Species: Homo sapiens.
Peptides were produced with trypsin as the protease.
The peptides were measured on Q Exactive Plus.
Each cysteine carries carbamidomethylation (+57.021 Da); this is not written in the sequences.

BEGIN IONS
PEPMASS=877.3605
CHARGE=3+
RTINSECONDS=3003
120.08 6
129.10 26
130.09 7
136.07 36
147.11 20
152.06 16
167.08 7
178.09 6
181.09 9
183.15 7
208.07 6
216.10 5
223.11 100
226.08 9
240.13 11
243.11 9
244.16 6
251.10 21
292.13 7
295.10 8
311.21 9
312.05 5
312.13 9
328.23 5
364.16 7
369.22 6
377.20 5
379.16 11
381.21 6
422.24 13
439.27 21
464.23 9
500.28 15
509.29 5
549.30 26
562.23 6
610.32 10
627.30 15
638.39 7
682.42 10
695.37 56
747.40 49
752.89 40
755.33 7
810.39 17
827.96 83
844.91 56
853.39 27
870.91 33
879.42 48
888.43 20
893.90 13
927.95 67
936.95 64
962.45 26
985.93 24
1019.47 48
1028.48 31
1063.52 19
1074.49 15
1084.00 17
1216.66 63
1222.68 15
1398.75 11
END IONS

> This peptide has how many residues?
22 residues long.

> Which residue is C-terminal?
K = lysine.

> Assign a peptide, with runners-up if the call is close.
SYQNS[+79.9663]PSS[+79.9663]DDGIRPLPEYSTEK - 95%

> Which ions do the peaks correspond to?
129.10 = y1-H2O; 130.09 = y1-NH3; 147.11 = y1; 223.11 = a2; 251.10 = b2; 377.20 = y3; 379.16 = b3; 464.23 = y4; 562.23 = b5-H3PO4; 610.32 = y10++; 627.30 = y5; 695.37 = y12++; 752.89 = y13++; 810.39 = y14++; 844.91 = y15-H3PO4++; 853.39 = y7; 888.43 = y16-H3PO4++; 893.90 = y15++; 936.95 = y17-H3PO4++; 985.93 = y17++; 1063.52 = y9

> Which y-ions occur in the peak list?
y1, y3, y4, y5, y7, y9, y10, y12, y13, y14, y15 and y17.